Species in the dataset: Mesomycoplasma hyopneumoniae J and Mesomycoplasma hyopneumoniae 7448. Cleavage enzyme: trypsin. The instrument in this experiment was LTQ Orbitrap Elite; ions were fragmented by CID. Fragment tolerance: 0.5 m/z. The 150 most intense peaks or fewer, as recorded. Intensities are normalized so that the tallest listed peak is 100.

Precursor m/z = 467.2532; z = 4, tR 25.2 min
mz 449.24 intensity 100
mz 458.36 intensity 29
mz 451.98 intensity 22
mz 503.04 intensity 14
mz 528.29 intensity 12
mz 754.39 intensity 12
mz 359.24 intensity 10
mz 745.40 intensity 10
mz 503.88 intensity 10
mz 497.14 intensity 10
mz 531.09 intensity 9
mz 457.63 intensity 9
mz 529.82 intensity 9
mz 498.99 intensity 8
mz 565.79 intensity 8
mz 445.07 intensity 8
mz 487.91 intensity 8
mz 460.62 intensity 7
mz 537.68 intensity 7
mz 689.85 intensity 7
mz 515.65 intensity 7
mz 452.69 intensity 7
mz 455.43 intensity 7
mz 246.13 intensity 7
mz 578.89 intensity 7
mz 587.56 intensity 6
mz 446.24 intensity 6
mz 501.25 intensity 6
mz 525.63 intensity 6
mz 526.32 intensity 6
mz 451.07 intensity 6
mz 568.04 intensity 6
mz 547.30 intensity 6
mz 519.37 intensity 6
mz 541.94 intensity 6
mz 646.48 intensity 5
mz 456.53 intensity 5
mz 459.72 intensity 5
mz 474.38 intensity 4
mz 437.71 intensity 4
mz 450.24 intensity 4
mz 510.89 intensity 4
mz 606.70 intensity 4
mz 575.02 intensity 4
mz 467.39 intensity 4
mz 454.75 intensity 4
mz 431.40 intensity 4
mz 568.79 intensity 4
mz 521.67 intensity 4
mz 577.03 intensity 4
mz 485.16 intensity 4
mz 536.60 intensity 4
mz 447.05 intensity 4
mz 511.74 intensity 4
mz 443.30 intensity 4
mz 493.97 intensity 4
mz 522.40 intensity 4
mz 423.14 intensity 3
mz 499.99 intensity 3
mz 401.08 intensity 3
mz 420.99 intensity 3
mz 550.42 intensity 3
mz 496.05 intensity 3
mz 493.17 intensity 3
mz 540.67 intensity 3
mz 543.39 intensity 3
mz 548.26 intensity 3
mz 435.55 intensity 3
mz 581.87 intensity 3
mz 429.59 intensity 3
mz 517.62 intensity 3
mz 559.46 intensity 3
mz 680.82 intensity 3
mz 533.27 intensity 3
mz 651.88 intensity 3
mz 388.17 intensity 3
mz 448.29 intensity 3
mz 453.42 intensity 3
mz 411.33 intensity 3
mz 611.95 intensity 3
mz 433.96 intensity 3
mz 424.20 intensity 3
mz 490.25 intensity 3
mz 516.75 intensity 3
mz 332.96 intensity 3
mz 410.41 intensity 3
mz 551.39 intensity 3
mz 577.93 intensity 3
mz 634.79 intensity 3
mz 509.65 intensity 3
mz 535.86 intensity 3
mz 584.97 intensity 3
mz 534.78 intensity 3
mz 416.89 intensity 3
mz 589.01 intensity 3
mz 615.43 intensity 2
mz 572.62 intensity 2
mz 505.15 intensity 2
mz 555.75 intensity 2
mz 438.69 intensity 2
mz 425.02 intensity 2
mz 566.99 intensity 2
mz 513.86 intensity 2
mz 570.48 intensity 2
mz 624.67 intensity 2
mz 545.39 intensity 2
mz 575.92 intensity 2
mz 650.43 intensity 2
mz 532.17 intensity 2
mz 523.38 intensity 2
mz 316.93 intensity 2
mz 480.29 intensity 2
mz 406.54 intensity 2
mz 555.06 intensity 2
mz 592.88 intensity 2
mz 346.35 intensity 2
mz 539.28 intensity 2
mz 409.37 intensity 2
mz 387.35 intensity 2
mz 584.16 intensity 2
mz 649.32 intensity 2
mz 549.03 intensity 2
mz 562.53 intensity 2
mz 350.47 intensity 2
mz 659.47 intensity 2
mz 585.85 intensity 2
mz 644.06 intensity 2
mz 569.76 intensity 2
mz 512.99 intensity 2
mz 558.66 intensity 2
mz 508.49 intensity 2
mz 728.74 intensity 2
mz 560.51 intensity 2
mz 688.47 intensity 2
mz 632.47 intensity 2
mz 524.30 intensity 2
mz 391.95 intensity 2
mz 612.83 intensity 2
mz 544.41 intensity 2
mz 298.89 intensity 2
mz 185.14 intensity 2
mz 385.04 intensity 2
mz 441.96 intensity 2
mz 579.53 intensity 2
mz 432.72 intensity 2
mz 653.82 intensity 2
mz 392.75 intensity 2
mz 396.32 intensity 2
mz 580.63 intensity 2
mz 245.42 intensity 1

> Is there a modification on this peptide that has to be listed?
Modifications to report: none.

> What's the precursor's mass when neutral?
A neutral mass of 1864.984 Da follows from (m/z − 1.00728) × 4.

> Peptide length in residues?
A total of 16 residues.

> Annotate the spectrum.
359.24,y(3)
458.36,y(8)++
754.39,b(13)++
745.40,b(13)-H2O++

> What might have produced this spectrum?
MEIKVDHPLIDSEIAR
Confidence: fairly high, 85%

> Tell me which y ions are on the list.
y3 and y8.

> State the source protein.
Uracil phosphoribosyltransferase (upp, Q4A9F8, Mesomycoplasma hyopneumoniae), residues 1 to 16.

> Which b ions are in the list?
b13.